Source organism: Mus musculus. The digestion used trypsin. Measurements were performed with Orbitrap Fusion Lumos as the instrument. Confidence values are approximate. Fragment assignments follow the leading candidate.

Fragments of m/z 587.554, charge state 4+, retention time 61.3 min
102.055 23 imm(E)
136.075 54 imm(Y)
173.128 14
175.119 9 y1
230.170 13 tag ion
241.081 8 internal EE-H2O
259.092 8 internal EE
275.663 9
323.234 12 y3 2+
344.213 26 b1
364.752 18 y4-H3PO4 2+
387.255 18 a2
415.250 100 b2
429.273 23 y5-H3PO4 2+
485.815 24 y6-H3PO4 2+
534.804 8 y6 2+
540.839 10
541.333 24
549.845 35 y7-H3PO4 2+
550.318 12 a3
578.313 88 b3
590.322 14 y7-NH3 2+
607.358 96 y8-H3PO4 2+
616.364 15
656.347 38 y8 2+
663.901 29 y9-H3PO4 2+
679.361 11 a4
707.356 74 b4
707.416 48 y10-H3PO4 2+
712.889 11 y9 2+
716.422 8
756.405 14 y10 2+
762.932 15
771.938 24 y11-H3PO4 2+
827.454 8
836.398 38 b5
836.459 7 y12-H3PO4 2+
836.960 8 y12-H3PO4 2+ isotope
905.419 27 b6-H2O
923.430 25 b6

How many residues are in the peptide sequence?
The peptide has 15 residues.

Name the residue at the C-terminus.
Arginine, R.

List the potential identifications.
(tmt)-NAYEESLDQLET(ph)LK(tmt)R (near certain, 99%)

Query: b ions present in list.
b1, b2, b3, b4, b5 and b6.

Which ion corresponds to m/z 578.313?
Ion b3 is the peak at m/z 578.313: the first 3 residues (NAY), charge 1+.

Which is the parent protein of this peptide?
Myosin-2 (Myh2, G3UW82), residues 1493 to 1507 (shared; other genes: 1).

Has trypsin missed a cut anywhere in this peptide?
1; cleavage was missed after K14.